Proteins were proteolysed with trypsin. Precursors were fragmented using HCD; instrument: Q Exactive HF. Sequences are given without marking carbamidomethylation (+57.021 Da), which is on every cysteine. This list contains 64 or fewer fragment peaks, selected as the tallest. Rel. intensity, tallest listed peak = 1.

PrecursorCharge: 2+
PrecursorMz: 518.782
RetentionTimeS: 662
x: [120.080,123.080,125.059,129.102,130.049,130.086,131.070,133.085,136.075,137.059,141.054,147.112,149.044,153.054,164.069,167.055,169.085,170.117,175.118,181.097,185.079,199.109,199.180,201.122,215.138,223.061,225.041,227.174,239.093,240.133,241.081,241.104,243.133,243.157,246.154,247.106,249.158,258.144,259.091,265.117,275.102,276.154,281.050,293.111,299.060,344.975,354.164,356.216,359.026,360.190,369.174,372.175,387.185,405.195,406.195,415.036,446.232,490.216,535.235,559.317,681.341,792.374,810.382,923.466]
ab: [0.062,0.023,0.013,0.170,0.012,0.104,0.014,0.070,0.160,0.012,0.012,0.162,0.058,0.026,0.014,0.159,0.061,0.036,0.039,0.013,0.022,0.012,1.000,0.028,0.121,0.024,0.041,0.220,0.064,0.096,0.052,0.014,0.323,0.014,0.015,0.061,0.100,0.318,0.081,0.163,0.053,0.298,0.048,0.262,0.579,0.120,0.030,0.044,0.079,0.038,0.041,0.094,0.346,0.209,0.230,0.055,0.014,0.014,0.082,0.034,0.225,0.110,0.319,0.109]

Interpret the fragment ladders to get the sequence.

Taking the precursor at m/z 518.782 with its charge of 2+, we get a neutral mass of 1035.549 Da.

Reading the y ions from the C-terminus, with water plus a proton (19.018) as the start:
y1 147.112: +128.094 = K
y2 276.154: +129.042 = E
y3 405.195: +129.041 = E
y5 681.341: +276.146 = a gap that could be L/I + Y
y6 810.382: +129.041 = E
y7 923.466: +113.084 = L/I
How far from the last y ion to MH+? 113.09 = L/I

b series | from N-terminus | start H+ (1.007):
b2 227.174: +226.167 = tentatively L/I + L/I
b3 356.216: +129.042 = E

Together the steps give LLE{276.146}EEK, with each open stretch written as its mass. L = Leu or Ile.

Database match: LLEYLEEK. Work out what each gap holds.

YL weighs 276.147, for the gap of 276.146.
Calculated mass 1035.549 Da; observed 1035.549 Da.

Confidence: 0.99
Interpreted peaks: y1-H2O 129.102; y1-NH3 130.086; imm Y 136.075; y1 147.112; a2 199.180; int. LE-CO 215.138; b2 227.174; int. EE-H2O 241.081; int. LE 243.133; y2-H2O 258.144; int. EE 259.091; int. EY-CO 265.117; int. EY-H2O 275.102; y2 276.154; int. EY 293.111; int. LEE-H2O 354.164; b3 356.216; int. LEE 372.175; y3-H2O 387.185; y3 405.195; int. LEY 406.195; int. EYLE 535.235; y5 681.341; y6-H2O 792.374; y6 810.382; y7 923.466